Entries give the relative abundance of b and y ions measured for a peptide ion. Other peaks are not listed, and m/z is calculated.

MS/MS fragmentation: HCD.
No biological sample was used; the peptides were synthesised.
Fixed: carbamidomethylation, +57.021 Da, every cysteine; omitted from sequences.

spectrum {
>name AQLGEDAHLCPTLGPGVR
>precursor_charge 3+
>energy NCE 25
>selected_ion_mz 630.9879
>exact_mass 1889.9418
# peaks
• 175.119: 1 y(1)+
• 200.103: 42 b(2)+
• 313.187: 6 b(3)+
• 370.208: 1 b(4)+
• 398.737: 3 y(8)++
• 428.262: 2 y(4)+
• 478.753: 1 y(9)++
• 485.283: 6 y(5)+
• 548.248: 1 b(10)++
• 598.367: 3 y(6)+
• 603.824: 4 y(11)++
• 639.343: 6 y(12)++
• 696.856: 5 y(13)++
• 699.415: 1 y(7)+
• 761.378: 4 y(14)++
• 780.877: 1 b(15)++
• 789.888: 58 y(15)++
• 796.468: 11 y(8)+
• 822.374: 1 b(8)+
• 846.430: 100 y(16)++
• 956.498: 8 y(9)+
• 1069.582: 5 y(10)+
• 1095.489: 1 b(10)+
• 1206.641: 1 y(11)+
}

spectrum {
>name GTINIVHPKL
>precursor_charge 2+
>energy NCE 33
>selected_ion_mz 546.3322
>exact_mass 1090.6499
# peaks
• 132.102: 3 y(1)+
• 159.076: 17 b(2)+
• 260.197: 16 y(2)+
• 272.160: 3 b(3)+
• 297.192: 1 y(5)++
• 353.734: 1 y(6)++
• 357.250: 100 y(3)+
• 386.203: 14 b(4)+
• 410.756: 5 y(7)++
• 467.298: 9 y(8)++
• 494.309: 33 y(4)+
• 499.287: 9 b(5)+
• 517.821: 2 y(9)++
• 593.377: 38 y(5)+
• 598.356: 3 b(6)+
• 706.461: 33 y(6)+
• 735.415: 8 b(7)+
• 820.504: 86 y(7)+
• 832.468: 4 b(8)+
• 933.588: 17 y(8)+
}

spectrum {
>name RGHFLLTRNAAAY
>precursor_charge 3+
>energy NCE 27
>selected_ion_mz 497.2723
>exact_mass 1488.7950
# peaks
• 176.098: 1 b(3)++
• 182.081: 63 y(1)+
• 214.130: 1 b(2)+
• 249.632: 9 b(4)++
• 253.118: 20 y(2)+
• 306.174: 10 b(5)++
• 324.155: 1 y(3)+
• 351.189: 12 b(3)+
• 362.716: 3 b(6)++
• 413.240: 20 b(7)++
• 440.238: 1 y(8)++
• 491.291: 2 b(8)++
• 496.780: 1 y(9)++
• 498.257: 10 b(4)+
• 548.312: 4 b(9)++
• 583.831: 18 b(10)++
• 611.341: 7 b(5)+
• 619.349: 78 b(11)++
• 654.868: 100 b(12)++
• 665.337: 1 y(6)+
• 724.425: 1 b(6)+
• 766.384: 7 y(7)+
• 879.468: 8 y(8)+
• 992.552: 2 y(9)+
• 1139.621: 1 y(10)+
}

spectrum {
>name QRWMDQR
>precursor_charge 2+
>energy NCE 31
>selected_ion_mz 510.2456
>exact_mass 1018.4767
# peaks
• 175.119: 9 y(1)+
• 285.167: 9 b(2)+
• 303.178: 100 y(2)+
• 368.166: 1 y(5)++
• 418.204: 3 y(3)+
• 446.216: 1 y(6)++
• 471.246: 2 b(3)+
• 549.245: 5 y(4)+
• 602.287: 3 b(4)+
• 717.314: 77 b(5)+
• 735.324: 10 y(5)+
• 845.372: 3 b(6)+
}

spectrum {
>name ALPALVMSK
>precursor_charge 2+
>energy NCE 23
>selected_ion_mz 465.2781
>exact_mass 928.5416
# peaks
• 147.113: 2 y(1)+
• 185.128: 9 b(2)+
• 282.181: 1 b(3)+
• 365.185: 1 y(3)+
• 373.217: 100 y(7)++
• 429.760: 1 y(8)++
• 464.254: 1 y(4)+
• 577.338: 4 y(5)+
• 648.375: 3 y(6)+
• 745.428: 32 y(7)+
}

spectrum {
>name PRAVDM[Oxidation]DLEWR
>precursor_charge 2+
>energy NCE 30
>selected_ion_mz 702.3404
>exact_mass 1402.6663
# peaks
• 175.119: 43 y(1)+
• 254.161: 18 b(2)+
• 361.198: 100 y(2)+
• 539.294: 73 b(5)+
• 603.325: 62 y(4)+
• 865.387: 36 y(6)+
• 914.440: 3 b(8)+
• 1043.483: 47 b(9)+
• 1150.520: 6 y(9)+
• 1229.562: 5 b(10)+
}

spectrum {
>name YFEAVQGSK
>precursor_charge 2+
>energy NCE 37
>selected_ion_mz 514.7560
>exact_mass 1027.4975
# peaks
• 147.113: 14 y(1)+
• 234.145: 18 y(2)+
• 291.166: 71 y(3)+
• 311.139: 28 b(2)+
• 419.225: 64 y(4)+
• 440.182: 5 b(3)+
• 511.219: 1 b(4)+
• 518.293: 44 y(5)+
• 589.330: 67 y(6)+
• 718.373: 100 y(7)+
• 865.441: 37 y(8)+
}

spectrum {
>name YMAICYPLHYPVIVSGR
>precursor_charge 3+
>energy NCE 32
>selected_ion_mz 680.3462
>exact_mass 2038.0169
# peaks
• 175.119: 7 y(1)+
• 295.111: 55 b(2)+
• 319.172: 4 y(3)+
• 366.148: 29 b(3)+
• 514.288: 15 y(9)++
• 619.356: 40 y(11)++
• 700.888: 20 y(12)++
• 727.446: 100 y(7)+
• 780.903: 23 y(13)++
• 837.445: 7 y(14)++
• 872.964: 38 y(15)++
• 890.509: 49 y(8)+
• 1027.568: 35 y(9)+
• 1237.705: 45 y(11)+
}

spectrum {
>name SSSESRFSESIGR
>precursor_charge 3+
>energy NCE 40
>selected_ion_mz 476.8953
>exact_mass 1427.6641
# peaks
• 173.116: 4 y(3)++
• 175.071: 14 b(2)+
• 175.119: 100 y(1)+
• 232.140: 15 y(2)+
• 345.224: 8 y(3)+
• 432.257: 26 y(4)+
• 519.770: 51 y(9)++
• 561.299: 7 y(5)+
• 584.291: 23 y(10)++
• 627.807: 60 y(11)++
• 648.331: 19 y(6)+
• 671.323: 22 y(12)++
• 795.400: 21 y(7)+
}

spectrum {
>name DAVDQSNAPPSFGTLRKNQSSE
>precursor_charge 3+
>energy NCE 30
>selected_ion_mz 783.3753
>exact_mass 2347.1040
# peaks
• 148.060: 2 y(1)+
• 187.071: 20 b(2)+
• 286.140: 11 b(3)+
• 401.167: 6 b(4)+
• 529.225: 1 b(5)+
• 560.291: 2 y(10)++
• 616.257: 2 b(6)+
• 633.826: 1 y(11)++
• 677.341: 3 y(12)++
• 692.321: 2 y(6)+
• 725.868: 11 y(13)++
• 774.394: 100 y(14)++
• 801.337: 2 b(8)+
• 809.913: 17 y(15)++
• 848.422: 2 y(7)+
• 866.934: 10 y(16)++
• 910.450: 21 y(17)++
• 974.480: 5 y(18)++
• 1031.993: 12 y(19)++
• 1119.575: 4 y(10)+
• 1266.644: 1 y(11)+
• 1450.729: 3 y(13)+
}

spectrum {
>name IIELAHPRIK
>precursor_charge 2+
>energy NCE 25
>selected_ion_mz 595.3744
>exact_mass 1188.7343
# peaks
• 147.113: 56 y(1)+
• 227.175: 39 b(2)+
• 356.218: 49 b(3)+
• 417.769: 25 y(7)++
• 469.302: 11 b(4)+
• 482.290: 67 y(8)++
• 513.351: 100 y(4)+
• 538.832: 33 y(9)++
• 540.339: 35 b(5)+
• 650.410: 85 y(5)+
• 677.398: 51 b(6)+
• 721.447: 65 y(6)+
• 834.531: 20 y(7)+
• 963.573: 82 y(8)+
}

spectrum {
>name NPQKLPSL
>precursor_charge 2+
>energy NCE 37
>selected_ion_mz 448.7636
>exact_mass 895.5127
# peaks
• 132.102: 69 y(1)+
• 212.103: 6 b(2)+
• 219.134: 40 y(2)+
• 316.187: 100 y(3)+
• 340.162: 11 b(3)+
• 391.742: 19 y(7)++
• 429.271: 17 y(4)+
• 557.366: 14 y(5)+
• 581.341: 11 b(5)+
• 685.424: 6 y(6)+
}